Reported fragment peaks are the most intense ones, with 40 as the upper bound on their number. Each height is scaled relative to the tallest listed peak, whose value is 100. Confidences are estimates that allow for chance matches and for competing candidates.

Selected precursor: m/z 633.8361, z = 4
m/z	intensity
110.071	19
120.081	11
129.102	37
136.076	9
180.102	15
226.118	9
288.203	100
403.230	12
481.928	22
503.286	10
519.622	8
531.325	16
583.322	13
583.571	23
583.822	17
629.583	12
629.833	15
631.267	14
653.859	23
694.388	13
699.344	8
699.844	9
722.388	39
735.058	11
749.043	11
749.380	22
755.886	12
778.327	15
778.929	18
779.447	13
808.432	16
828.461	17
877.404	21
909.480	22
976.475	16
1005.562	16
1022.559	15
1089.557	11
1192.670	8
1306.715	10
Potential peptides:
1) SDKGNEFVVIHNGIITNYKDLR (prob. 0.99)
Molecular formula: C112H178N32O35 | Theoretical neutral mass: 2531.3132 Da | Precursor mass error: +0.8 ppm | Cleavages seen: 15 of 21 | Order taken from the database: S1-D2, K3-E6, F7-V8, L21-R22
Annotated peaks:
| m/z | ion |
|---|---|
| 110.07 | imm. H |
| 120.08 | imm. F |
| 136.08 | imm. Y |
| 288.20 | y2 |
| 403.23 | y3 |
| 481.93 | y12 3+ |
| 519.62 | y13 3+ |
| 531.33 | y4 |
| 583.32 | y20 4+ |
| 583.57 | y20 4+ M+1 |
| 583.82 | y20 4+ M+2 |
| 629.58 | parent-NH3 4+ |
| 629.83 | parent-NH3 4+ M+1 |
| 631.27 | b6 |
| 653.86 | y11 2+ |
| 694.39 | y5 |
| 699.34 | b13 2+ |
| 699.84 | b13 2+ M+1 |
| 722.39 | y12 2+ |
| 749.04 | b20 3+ |
| 749.38 | b20 3+ M+1 |
| 755.89 | b14 2+ |
| 778.93 | y13 2+ |
| 808.43 | y6 |
| 828.46 | y14 2+ |
| 877.40 | b8 |
| 909.48 | y7 |
| 976.48 | b9 |
| 1022.56 | y8 |
| 1089.56 | b10 |
| 1192.67 | y10 |
| 1306.72 | y11 |

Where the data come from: Species sampled: Homo sapiens. The enzyme used for digestion was trypsin. These are HCD spectra.